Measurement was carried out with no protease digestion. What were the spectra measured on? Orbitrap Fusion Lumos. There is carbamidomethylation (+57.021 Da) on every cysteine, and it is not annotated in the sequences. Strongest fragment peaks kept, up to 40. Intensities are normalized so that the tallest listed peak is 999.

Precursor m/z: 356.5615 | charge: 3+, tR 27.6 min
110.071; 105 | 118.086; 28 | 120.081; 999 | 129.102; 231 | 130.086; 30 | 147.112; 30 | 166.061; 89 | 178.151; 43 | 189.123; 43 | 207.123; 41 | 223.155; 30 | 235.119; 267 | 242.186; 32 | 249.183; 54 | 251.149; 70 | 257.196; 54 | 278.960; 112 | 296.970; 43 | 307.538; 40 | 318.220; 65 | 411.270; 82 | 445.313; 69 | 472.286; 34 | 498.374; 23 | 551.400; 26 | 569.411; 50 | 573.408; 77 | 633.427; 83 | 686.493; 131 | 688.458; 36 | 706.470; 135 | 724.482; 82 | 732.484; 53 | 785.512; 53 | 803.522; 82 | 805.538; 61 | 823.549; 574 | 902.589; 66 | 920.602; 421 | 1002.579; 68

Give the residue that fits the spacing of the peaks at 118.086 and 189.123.
Spacing 71.037 -> alanine (A), residue mass 71.037.

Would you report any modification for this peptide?
No reportable modification.

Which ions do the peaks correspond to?
ion	m/z
Imm-H	110.071
y1	118.086
Imm-F	120.081
y2	189.123
PH-28 internal	207.123
HL-28 internal	223.155
PH internal	235.119
LK internal	242.186
HL internal	251.149
KK internal	257.196
y8^3	307.538
y4	445.313
LKKK internal	498.374
y5	573.408
y6	686.493
PHLKKK internal	732.484
y7	823.549
y8	920.602

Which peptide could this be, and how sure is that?
FPHLKKKAV
Estimated confidence: very strong, 99%
Also possible: none close